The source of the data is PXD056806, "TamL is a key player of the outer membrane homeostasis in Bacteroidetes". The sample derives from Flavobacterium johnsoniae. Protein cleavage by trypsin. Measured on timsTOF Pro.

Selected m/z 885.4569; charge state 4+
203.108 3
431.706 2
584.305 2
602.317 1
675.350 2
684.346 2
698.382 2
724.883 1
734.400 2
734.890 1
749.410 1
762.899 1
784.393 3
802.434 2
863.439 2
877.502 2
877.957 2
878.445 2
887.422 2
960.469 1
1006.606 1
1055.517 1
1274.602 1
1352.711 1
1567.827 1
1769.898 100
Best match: EAESVRIALNEDEISLYAVIIALSSPGVGFNFD - 0.40
Observed mass: 3537.798 Da
Peak annotations: 1769.898 (b16)